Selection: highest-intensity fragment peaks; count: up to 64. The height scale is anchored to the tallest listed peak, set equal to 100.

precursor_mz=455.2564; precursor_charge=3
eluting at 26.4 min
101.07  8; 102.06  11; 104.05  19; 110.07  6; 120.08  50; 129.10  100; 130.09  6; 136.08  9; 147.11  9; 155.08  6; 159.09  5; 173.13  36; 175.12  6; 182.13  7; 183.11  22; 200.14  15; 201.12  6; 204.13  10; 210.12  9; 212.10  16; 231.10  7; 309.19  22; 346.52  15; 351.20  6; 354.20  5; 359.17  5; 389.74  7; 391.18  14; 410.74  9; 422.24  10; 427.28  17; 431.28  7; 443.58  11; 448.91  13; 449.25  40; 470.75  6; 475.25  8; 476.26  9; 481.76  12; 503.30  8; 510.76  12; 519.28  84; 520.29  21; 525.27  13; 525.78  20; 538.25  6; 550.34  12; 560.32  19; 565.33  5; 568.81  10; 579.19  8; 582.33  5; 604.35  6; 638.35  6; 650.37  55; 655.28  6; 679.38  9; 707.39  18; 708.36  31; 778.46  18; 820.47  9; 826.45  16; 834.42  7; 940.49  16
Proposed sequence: QVVPNFEKAFKG
Conf.: good, 90%
Precursor error: +13.0 ppm | Matched intensity: 39% | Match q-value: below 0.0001 | Source protein: inorganic diphosphatase (ppaC, Q72BJ9) | Organism: Nitratidesulfovibrio vulgaris | Observed mass: 1362.747 Da
Annotated peaks:
101.07  8 "a1"; 102.06  11 "imm(E)"; 104.05  19 "n/a"; 110.07  6 "n/a"; 120.08  50 "imm(F)"; 129.10  100 "n/a"; 130.09  6 "n/a"; 136.08  9 "n/a"; 147.11  9 "n/a"; 155.08  6 "n/a"; 159.09  5 "n/a"; 173.13  36 "n/a"; 175.12  6 "n/a"; 182.13  7 "n/a"; 183.11  22 "n/a"; 200.14  15 "a2"; 201.12  6 "n/a"; 204.13  10 "y2"; 210.12  9 "b2-H2O"; 212.10  16 "n/a"; 231.10  7 "n/a"; 309.19  22 "b3-H2O"; 346.52  15 "y9³⁺"; 351.20  6 "y3"; 354.20  5 "n/a"; 359.17  5 "internal PNF"; 389.74  7 "n/a"; 391.18  14 "n/a"; 410.74  9 "n/a"; 422.24  10 "y4"; 427.28  17 "n/a"; 431.28  7 "n/a"; 443.58  11 "n/a"; 448.91  13 "n/a"; 449.25  40 "prec-H2O³⁺"; 470.75  6 "y8²⁺"; 475.25  8 "n/a"; 476.26  9 "n/a"; 481.76  12 "n/a"; 503.30  8 "n/a"; 510.76  12 "y9-NH3²⁺"; 519.28  84 "y9²⁺"; 520.29  21 "b5-H2O"; 525.27  13 "n/a"; 525.78  20 "n/a"; 538.25  6 "n/a"; 550.34  12 "y5"; 560.32  19 "n/a"; 565.33  5 "n/a"; 568.81  10 "y10²⁺"; 579.19  8 "n/a"; 582.33  5 "n/a"; 604.35  6 "n/a"; 638.35  6 "n/a"; 650.37  55 "n/a"; 655.28  6 "n/a"; 679.38  9 "y6"; 707.39  18 "n/a"; 708.36  31 "n/a"; 778.46  18 "n/a"; 820.47  9 "n/a"; 826.45  16 "y7"; 834.42  7 "n/a"; 940.49  16 "y8"

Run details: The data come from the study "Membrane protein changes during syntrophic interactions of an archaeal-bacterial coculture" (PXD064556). Species listed for the study: Nitratidesulfovibrio vulgaris str. Hildenborough and Methanococcus maripaludis S2. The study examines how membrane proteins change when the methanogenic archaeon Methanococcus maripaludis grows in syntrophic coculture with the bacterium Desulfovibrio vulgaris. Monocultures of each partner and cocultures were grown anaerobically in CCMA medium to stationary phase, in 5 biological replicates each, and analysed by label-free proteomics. Digestion of the proteins employed trypsin. The mass spectrometer used was Orbitrap Exploris 480, with HCD as the fragmentation method.